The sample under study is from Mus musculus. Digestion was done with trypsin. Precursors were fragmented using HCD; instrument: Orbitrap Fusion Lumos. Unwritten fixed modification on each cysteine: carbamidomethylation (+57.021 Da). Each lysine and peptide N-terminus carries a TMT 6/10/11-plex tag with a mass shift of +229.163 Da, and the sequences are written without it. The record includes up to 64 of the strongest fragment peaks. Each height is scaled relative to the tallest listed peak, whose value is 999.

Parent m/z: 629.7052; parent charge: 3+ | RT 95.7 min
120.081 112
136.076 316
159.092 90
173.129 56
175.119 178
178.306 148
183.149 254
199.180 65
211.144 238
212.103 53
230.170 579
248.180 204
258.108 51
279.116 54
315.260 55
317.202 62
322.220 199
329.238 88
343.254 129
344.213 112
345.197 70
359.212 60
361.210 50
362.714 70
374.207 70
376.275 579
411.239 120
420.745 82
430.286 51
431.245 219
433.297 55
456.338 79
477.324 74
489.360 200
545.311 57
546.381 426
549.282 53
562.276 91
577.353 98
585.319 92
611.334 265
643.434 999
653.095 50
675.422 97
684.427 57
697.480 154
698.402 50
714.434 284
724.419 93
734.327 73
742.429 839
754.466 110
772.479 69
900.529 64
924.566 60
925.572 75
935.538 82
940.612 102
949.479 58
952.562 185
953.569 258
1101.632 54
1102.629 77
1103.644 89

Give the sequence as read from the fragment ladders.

Precursor m/z 629.7052, charge 3+, neutral mass 1886.094 Da.

y ions in order from the C-terminus, measured from water plus a proton (19.018):
y1 376.275: +357.257 = K(+229.16)
y2 489.360: +113.085 = L/I
y3 546.381: +57.021 = G
y4 643.434: +97.053 = P
y5 772.479: +129.045 = E
y6 935.538: +163.059 = Y
The last y ion falls 951.56 short of MH+, which corresponds to a gap that this step does not resolve

With a proton (1.007) as the starting point, the b ladder from the N-terminus reads:
b1 344.213: +343.206 = N with the terminal +229.16
b2 431.245: +87.032 = S
b? 742.429: +311.184 = a gap that this step does not resolve
b? 952.562: +210.133 = perhaps L/I + P (order unknown)

Result: NS<gap 311.184><gap 210.133>YEPGLK, incomplete where a mass is shown. L = Leu or Ile.

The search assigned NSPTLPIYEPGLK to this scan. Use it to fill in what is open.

- PTL: calculated 311.185, observed 311.184
- PI: calculated 210.137, observed 210.133
Calculated mass 1886.092 Da; observed 1886.094 Da.

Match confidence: 0.99
Identified fragments:
y1 +K: 376.275
y2 +L: 489.360
y3 +G: 546.381
y4 +P: 643.434
y4 2+: 322.220
y5 +E: 772.479
y6 +Y: 935.538
b1 +N: 344.213
b2 +S: 431.245
b5 +PTL: 742.429
b7 +PI: 952.562
y5-H2O: 754.466
b4-H2O: 611.334
b5-H2O: 724.419
a5: 714.434
a7: 924.566
internal-LP-CO: 183.149
internal-LP: 211.144
internal-PIY: 374.207
immonium Y: 136.076
intact tag: 230.170